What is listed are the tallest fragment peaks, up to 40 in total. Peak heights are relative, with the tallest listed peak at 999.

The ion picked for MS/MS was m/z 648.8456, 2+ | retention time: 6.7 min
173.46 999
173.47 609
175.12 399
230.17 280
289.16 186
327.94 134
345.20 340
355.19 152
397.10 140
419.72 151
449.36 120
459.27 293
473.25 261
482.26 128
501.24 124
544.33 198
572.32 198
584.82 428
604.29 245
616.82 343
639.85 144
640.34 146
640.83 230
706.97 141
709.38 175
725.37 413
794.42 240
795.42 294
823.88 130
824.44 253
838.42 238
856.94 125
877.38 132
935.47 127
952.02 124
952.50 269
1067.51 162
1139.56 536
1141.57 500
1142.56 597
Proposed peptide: (tmt)-DQVHEVNAR
P(correct): 99%
Could also be: n/a
Mods: a TMT 6/10/11-plex tag on the N-terminus
Mass error: -1.4 ppm
Share of listed intensity explained: 40%
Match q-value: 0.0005
Protein match: V-type proton ATPase subunit a (CTHT_0006730, G0RYH7)
Residues: 280-288
Fragment assignments: y1 = 175.12 | y4 = 459.27 | y6 = 725.37 | y7 = 824.44 | y8 = 952.50 | b1 = 345.20 | b2 = 473.25 | b3 = 572.32 | b4 = 709.38 | b4++ = 355.19 | b5 = 838.42 | b5++ = 419.72 | y8-NH3 = 935.47 | a3 = 544.33 | prec-H2O++ = 639.85 | prec-NH3++ = 640.34 | cleaved tag = 230.17 | prec-NH3++ M+1 = 640.83

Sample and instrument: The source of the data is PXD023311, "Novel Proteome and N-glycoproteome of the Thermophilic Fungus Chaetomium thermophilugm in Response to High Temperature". Derived from Thermochaetoides thermophila. Protease used: trypsin. Instrument = Q Exactive Plus; fragmentation = HCD.